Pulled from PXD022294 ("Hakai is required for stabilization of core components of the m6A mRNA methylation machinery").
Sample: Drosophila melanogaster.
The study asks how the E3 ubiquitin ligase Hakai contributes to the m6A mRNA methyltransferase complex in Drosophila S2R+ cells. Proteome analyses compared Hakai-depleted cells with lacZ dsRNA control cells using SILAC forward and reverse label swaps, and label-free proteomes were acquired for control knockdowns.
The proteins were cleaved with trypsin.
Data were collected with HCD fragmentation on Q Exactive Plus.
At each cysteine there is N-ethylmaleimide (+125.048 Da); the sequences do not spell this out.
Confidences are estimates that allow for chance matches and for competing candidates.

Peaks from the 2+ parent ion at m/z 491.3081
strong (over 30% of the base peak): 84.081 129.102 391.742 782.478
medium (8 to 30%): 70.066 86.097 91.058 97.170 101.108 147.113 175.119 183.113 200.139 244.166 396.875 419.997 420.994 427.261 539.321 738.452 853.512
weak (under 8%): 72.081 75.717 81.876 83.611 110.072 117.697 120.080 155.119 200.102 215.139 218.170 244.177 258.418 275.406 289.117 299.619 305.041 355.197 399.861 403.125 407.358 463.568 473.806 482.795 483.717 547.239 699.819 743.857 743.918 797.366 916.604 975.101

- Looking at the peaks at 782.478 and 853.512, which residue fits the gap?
  Between the peaks lies a gap of 71.034, matching alanine (A), for which the residue mass is 71.037.

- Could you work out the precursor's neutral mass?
  The value is 980.602 Da, the product of (m/z − 1.00728) and 2.

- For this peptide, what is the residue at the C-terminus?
  Residue: lysine (K).

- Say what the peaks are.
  {"y1 +K": 147.11, "y2 +P": 244.17, "y7": 782.48, "y7^2": 391.74, "y8 +A": 853.51, "y8^2": 427.26, "b2 +KA": 200.14, "b7": 738.45, "y1-18": 129.10, "y3-18": 355.20, "b2-17": 183.11, "a1": 101.11, "precursor-17^2": 482.80, "internal PAKLE": 539.32, "immonium P": 70.07, "immonium K-17": 84.08, "immonium L/I": 86.10}

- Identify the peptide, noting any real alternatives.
  1) KAPAKLEPK, 0.95

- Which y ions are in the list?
  y1, y2, y7 and y8.

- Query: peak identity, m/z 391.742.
  The peak at m/z 391.742 is y7^2: the last 7 residues (PAKLEPK), charge 2+.

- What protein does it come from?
  LD25668p (east-RB, D0Z755), residues 804 to 812 (not unique: other genes encoding it, 1).